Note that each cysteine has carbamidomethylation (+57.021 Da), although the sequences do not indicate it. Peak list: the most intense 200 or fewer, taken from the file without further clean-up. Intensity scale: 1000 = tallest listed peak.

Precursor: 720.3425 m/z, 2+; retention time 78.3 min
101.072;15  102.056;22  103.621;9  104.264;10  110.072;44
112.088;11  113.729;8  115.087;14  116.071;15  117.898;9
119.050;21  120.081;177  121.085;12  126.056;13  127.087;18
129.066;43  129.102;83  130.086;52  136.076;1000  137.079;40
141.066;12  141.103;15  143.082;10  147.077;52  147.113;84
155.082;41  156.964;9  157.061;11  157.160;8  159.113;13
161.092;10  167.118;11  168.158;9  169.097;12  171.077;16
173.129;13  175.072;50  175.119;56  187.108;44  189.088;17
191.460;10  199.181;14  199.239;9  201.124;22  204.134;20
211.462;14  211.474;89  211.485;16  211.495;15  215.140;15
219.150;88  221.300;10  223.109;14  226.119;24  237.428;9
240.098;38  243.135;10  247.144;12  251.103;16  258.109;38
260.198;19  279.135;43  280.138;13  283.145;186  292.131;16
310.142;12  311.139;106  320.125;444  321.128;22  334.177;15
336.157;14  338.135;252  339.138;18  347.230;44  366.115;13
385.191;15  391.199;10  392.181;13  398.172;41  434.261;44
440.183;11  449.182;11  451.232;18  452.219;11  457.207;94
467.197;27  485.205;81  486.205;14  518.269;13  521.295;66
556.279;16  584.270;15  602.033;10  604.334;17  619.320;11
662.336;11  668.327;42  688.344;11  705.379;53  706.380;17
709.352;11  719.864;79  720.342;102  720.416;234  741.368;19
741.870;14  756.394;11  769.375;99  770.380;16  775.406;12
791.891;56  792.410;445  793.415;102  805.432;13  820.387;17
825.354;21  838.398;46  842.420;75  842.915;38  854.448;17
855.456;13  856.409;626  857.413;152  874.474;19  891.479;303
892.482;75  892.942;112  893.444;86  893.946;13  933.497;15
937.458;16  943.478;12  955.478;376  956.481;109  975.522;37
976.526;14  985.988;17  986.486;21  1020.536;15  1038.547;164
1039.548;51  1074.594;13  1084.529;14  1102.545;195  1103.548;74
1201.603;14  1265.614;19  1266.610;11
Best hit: SSYFVSTM(+15.99)SSSIK - 99%
Elemental formula: C62H98N14O23S
Precursor error: +3.8 ppm
Share of listed intensity explained: 77%
Bond coverage: 11 of 12
Protein match: Core histone macro-H2A.1 (MACROH2A1, O75367)
Residues whose order the peaks leave open: none
Peak assignments: immonium F (120.081) | immonium F M+1 (121.085) | y1-H2O (129.102) | y1-NH3 (130.086) | immonium Y (136.076) | immonium Y M+1 (137.079) | a2 (147.077) | y1 (147.113) | b2-H2O (157.061) | internal-VS-CO (159.113) | internal-ST-CO (161.092) | internal-VS-H2O (169.097) | internal-ST-H2O (171.077) | internal-SI-CO (173.129) | b2 (175.072) | internal-VS (187.108) | internal-ST (189.088) | internal-SI (201.124) | internal-FV-CO (219.150) | internal-SY-CO (223.109) | internal-FV (247.144) | internal-SY (251.103) | y2 (260.198) | internal-YF-CO (283.145) | a3 (310.142) | internal-YF (311.139) | b3-H2O (320.125) | b3-H2O M+1 (321.128) | internal-FVS (334.177) | b3 (338.135) | b3 M+1 (339.138) | y3 (347.230) | y7++ (385.191) | internal-SYF (398.172) | y4 (434.261) | a4 (457.207) | b4-H2O (467.197) | b4 (485.205) | b4 M+1 (486.205) | y5 (521.295) | a5 (556.279) | b5 (584.270) | y6-CH4SO (604.334) | y6 (668.327) | precursor-CH4SO++ (688.344) | y7-CH4SO (705.379) | y7-CH4SO M+1 (706.380) | precursor++ (720.342) | y7 (769.375) | y7 M+1 (770.380) | y8-CH4SO (792.410) | y8-CH4SO M+1 (793.415) | y8-H2O (838.398) | y8 (856.409) | y8 M+1 (857.413) | y9-CH4SO (891.479) | y9-CH4SO M+1 (892.482) | y9-H2O (937.458) | y9 (955.478) | y9 M+1 (956.481) | y10-CH4SO (1038.547) | y10-CH4SO M+1 (1039.548) | y10-H2O (1084.529) | y10 (1102.545) | y10 M+1 (1103.548) | y11 (1265.614) | y11 M+1 (1266.610)

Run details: Sample species: Homo sapiens. Sample details: material: stimulated saliva; extract: LysC and trypsin digest; method: nano-LC C18 reversed phase, Q Exactive HF, top12 DDA HCD. Ion dissociation was performed by HCD.